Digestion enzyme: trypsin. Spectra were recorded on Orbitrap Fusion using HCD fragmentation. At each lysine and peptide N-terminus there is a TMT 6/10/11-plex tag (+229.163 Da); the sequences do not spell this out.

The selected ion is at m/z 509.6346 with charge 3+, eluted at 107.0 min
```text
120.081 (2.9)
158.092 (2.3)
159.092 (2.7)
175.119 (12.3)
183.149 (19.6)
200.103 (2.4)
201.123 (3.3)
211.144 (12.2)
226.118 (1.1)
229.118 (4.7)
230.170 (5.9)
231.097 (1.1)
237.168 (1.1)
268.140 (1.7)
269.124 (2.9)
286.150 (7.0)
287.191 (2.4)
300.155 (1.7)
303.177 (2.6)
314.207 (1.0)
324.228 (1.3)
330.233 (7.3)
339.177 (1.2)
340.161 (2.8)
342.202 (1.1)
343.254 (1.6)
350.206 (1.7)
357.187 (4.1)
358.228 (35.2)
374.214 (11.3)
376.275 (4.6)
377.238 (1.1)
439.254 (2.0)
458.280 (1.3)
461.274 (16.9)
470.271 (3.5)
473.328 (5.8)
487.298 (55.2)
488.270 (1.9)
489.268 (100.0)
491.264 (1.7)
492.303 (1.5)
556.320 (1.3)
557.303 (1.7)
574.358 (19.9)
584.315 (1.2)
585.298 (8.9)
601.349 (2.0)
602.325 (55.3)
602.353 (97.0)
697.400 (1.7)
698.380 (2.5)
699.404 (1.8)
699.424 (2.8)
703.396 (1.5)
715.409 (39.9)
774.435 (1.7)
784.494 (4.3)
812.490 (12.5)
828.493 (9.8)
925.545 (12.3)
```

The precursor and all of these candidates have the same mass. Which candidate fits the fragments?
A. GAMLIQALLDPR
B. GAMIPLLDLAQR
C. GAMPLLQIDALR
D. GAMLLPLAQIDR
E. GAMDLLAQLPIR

B fits best. The counts of b and y ions that match are 6 for A, 14 for B, 8 for C, 9 for D and 4 for E.

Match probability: 0.99
Fragment matches:
y1: 175.119
y2: 303.177
y3: 374.214
y4: 487.298
y5: 602.325
y6: 715.409
y7: 828.493
y8: 925.545
b1: 287.191
b2: 358.228
b3: 489.268
b4: 602.353
b5: 699.404
b6: 812.490
y1-NH3: 158.092
y2-NH3: 286.150
y3-NH3: 357.187
y4-NH3: 470.271
y5-H2O: 584.315
y5-NH3: 585.298
y6-H2O: 697.400
y6-NH3: 698.380
a2: 330.233
a3: 461.274
a4: 574.358
a6: 784.494
IP-CO internal: 183.149
AQ internal: 200.103
LD-CO internal: 201.123
IP internal: 211.144
LD internal: 229.118
DLA internal: 300.155
IPL internal: 324.228
LLD internal: 342.202
PLLD internal: 439.254
cleaved tag: 230.170